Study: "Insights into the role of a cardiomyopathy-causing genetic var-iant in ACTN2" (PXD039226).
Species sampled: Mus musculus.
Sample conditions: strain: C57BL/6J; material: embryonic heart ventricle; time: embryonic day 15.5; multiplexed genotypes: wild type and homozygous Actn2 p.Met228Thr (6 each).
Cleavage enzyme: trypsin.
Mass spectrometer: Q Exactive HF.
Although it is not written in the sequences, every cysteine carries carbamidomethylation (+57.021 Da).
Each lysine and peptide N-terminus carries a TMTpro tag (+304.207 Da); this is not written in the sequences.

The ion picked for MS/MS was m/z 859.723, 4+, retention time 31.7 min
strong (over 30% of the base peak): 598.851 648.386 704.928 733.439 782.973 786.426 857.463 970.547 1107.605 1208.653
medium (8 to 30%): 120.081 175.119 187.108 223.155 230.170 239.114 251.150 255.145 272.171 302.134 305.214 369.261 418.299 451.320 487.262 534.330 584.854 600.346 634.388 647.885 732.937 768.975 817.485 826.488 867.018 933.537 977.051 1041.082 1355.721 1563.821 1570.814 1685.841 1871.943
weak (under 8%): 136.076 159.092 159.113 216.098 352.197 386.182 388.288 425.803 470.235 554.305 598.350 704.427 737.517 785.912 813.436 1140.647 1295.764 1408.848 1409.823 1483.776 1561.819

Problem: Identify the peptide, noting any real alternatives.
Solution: KLGCEVLGVSVDSQFTHLAWINTPR
Match probability: 99%
Alternative assignments: none in contention

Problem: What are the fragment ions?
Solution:
120.081  F immonium
159.092  W immonium
159.113  internal VS-CO
175.119  y1
187.108  internal VS
216.098  internal SQ
223.155  internal HL-CO
239.114  internal TH
251.150  internal HL
255.145  y2-NH3
272.171  y2
302.134  internal SVD
305.214  cleaved tag
352.197  internal THL
369.261  b1 2+
386.182  internal FTH
425.803  b2 2+
470.235  y4-NH3
487.262  y4
534.330  b4 2+
554.305  y9 2+
598.851  b5 2+
600.346  y5
648.386  b6 2+
704.928  b7 2+
733.439  b8 2+
737.517  b1
782.973  b9 2+
785.912  y13 2+
786.426  y6
817.485  b10-H2O 2+
826.488  b10 2+
857.463  y7
867.018  b11-H2O 2+
933.537  b12 2+
970.547  y8
977.051  b13 2+
1041.082  b14 2+
1107.605  y9
1208.653  y10
1295.764  b6
1355.721  y11
1408.848  b7
1483.776  y12
1570.814  y13
1685.841  y14
1871.943  y16

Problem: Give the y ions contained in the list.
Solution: y1, y2, y4, y5, y6, y7, y8, y9, y10, y11, y12, y13, y14 and y16.

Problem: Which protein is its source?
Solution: Peroxiredoxin-2 (Prdx2, Q61171), residues 67 to 91.

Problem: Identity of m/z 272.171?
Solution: m/z 272.171 represents y2, namely the last 2 residues (PR), charge 1+.